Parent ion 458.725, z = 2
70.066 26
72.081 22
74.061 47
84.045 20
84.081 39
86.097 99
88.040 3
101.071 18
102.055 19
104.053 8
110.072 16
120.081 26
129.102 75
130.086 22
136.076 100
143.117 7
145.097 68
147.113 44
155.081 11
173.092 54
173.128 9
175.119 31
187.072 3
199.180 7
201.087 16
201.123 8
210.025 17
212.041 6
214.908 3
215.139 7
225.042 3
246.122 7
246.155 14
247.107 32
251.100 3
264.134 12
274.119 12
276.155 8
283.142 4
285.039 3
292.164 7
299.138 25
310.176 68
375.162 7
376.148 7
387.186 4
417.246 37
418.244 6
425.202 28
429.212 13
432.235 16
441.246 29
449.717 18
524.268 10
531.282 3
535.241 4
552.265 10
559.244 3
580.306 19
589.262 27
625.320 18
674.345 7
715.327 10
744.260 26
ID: QYTVDYK - 0.99
Modifications: none; Molecular formula: C42H61N9O14; Share of listed intensity explained: 45%; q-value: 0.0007; Source protein: COP9 signalosome complex subunit 4 (A0A7M7G989); Position in protein: 142-148; Observed mass: 915.435 Da
Identified fragments: {"72.081": "immonium V", "74.061": "immonium T", "84.045": "immonium Q-NH3", "84.081": "immonium K-NH3", "88.040": "immonium D", "101.071": "a1", "129.102": "y1-H2O", "130.086": "y1-NH3", "136.076": "immonium Y", "147.113": "y1", "264.134": "a2", "274.119": "b2-H2O", "292.164": "y2-H2O", "310.176": "y2", "375.162": "b3-H2O", "376.148": "b3-NH3", "425.202": "y3", "449.717": "parent-H2O^2", "524.268": "y4", "589.262": "b5-H2O", "625.320": "y5"}

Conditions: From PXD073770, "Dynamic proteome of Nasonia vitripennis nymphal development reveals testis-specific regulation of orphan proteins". Origin (species): Nasonia vitripennis. Enzyme: trypsin. These spectra were measured on Q Exactive HF.